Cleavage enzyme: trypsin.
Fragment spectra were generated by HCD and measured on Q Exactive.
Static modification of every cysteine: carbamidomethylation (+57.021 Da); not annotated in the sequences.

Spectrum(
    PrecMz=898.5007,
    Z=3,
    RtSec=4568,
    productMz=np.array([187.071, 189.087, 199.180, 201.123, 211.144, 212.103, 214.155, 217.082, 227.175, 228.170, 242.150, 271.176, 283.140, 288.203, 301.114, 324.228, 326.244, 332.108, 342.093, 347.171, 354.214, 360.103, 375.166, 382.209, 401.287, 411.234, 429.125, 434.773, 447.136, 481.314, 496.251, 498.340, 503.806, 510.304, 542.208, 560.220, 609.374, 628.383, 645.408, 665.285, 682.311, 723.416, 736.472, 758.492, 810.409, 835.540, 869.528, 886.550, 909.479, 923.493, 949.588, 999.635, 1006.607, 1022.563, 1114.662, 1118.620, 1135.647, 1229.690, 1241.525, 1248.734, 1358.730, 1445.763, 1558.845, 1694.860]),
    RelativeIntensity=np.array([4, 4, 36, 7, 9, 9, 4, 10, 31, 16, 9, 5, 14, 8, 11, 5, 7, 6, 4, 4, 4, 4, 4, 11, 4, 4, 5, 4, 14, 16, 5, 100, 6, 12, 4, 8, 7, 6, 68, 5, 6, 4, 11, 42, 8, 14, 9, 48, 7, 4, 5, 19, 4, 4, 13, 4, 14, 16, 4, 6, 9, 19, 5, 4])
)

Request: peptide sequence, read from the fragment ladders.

A neutral mass of 2692.480 Da follows from the precursor at m/z 898.5007 with charge 3+.

Take water plus a proton (19.018) as the start and read the y series from the C-terminus:
y2 288.203: +269.185 = a gap (could be L/I + R, in either order)
y3 401.287: +113.084 = L/I
y4 498.340: +97.053 = P
y5 645.408: +147.068 = F
y6 758.492: +113.084 = L/I
y7 886.550: +128.058 = Q
y8 999.635: +113.085 = L/I
y9 1114.662: +115.027 = D
y10 1229.690: +115.028 = D
y11 1358.730: +129.040 = E
y12 1445.763: +87.033 = S
y13 1558.845: +113.082 = L/I
Final y -> MH+: 1134.64 = an open gap

The b ions, taken from the N-terminus, build up from a proton (1.007):
b2 227.175: +226.168 = a mass that would fit L/I + L/I
b3 326.244: +99.069 = V
b ion 736.472: +410.228 = an open gap
b ion 835.540: +99.068 = V
b ion 949.588: +114.048 = N
b ion 1006.607: +57.019 = G
b ion 1135.647: +129.040 = E
b ion 1248.734: +113.087 = L/I
b ion 1694.860: +446.126 = an open gap

Partial sequence: <gap 226.168>V<gap 410.228>VNGELSEDDLQLFPL<gap 269.185>. I and L are not distinguished.

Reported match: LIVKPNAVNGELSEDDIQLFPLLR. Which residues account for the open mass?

The gap of 226.168 is LI, calculated 226.168.
The gap of 410.228 is KPNA, calculated 410.228.
The gap of 269.185 is LR, calculated 269.185.
Total: 2692.480 Da calculated, 2692.480 Da from the precursor.

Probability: 99%
Ions assigned: 187.07: int. GE, 189.09: int. SE-CO, 199.18: a2, 201.12: int. LS, 211.14: int. PL, 212.10: int. PN, 214.16: int. IQ-CO, 217.08: int. SE, 227.18: b2, 228.17: int. VK, 242.15: int. IQ, 271.18: y2-NH3, 283.14: int. PNA, 288.20: y2, 301.11: int. NGE, 324.23: int. PLL, 326.24: b3, 332.11: int. SED, 342.09: int. EDD-H2O, 360.10: int. EDD, 382.21: int. PNAV, 401.29: y3, 411.23: int. KPNA, 447.14: int. SEDD, 481.31: y4-NH3, 496.25: int. PNAVN, 498.34: y4, 503.81: b10++, 628.38: y5-NH3, 645.41: y5, 736.47: b7, 758.49: y6, 835.54: b8, 869.53: y7-NH3, 886.55: y7, 949.59: b9, 999.64: y8, 1006.61: b10, 1114.66: y9, 1118.62: b11-NH3, 1135.65: b11, 1229.69: y10, 1248.73: b12, 1358.73: y11, 1445.76: y12, 1558.85: y13, 1694.86: b16